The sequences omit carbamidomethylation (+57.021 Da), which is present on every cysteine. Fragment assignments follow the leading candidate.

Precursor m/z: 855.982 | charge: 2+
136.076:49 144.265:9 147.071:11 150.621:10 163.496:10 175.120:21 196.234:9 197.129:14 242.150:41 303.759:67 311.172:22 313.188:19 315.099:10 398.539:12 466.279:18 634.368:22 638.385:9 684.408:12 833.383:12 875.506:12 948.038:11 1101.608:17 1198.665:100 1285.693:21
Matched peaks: y1 (175.120) | y4 (466.279) | y6 (634.368) | y9 (875.506) | y11 (1101.608) | y12 (1198.665) | y13 (1285.693) | b3 (242.150) | b4 (313.188)
Candidates, best first:
1. AGLALSPPEGALPAPPPR - near certain, 99%
Modifications: none
Molecular formula: C78H127N21O22
Share of listed intensity explained: 50%
Bond coverage: 9 of 17
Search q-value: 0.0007
Source protein: V-type proton ATPase subunit a (TCIRG1, F6T0R5)
Measured neutral mass: 1709.949 Da

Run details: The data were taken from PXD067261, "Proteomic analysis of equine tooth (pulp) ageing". Sample source (organism): Equus caballus. Recorded for this sample: material: dental pulp of cheek tooth; extract: guanidine hydrochloride extract. For digestion, trypsin was used. Measurements were performed with Q Exactive HF as the instrument.